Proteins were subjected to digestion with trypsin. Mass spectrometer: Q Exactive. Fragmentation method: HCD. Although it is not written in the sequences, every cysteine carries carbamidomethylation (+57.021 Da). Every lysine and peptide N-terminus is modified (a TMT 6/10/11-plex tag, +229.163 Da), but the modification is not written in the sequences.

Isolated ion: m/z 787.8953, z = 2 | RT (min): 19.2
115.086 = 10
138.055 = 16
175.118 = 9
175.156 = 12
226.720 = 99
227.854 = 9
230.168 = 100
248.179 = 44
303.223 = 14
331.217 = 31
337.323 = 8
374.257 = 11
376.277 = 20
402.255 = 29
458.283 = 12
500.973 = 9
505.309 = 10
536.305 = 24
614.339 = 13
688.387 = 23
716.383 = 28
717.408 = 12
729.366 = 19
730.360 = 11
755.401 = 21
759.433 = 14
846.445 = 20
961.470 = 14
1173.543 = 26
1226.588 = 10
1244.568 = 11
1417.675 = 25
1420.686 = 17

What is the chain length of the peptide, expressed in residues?
9 residues in total.

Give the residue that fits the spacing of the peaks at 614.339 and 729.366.
A gap of 115.027 fits asparagine (N) with deamidation, residue mass 115.027.

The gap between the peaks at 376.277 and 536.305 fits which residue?
Subtraction gives 160.028, which matches the residue mass of cysteine (C) with carbamidomethylation (160.031).

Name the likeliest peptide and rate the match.
TAPDN(deam)FYCK (prob. 99%)

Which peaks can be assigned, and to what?
mz,ion
230.168,whole tag
303.223,a1
331.217,b1
374.257,a2
376.277,y1
402.255,b2
536.305,y2
614.339,b4
729.366,b5
730.360,b5 iso1
846.445,y4
961.470,y5
1173.543,y7
1226.588,y8-18
1244.568,y8

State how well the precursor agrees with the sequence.
The theoretical value, m/z 787.8999, yields a relative error of -5.8 ppm.

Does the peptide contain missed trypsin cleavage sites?
There are none.

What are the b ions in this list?
b1, b2, b4 and b5.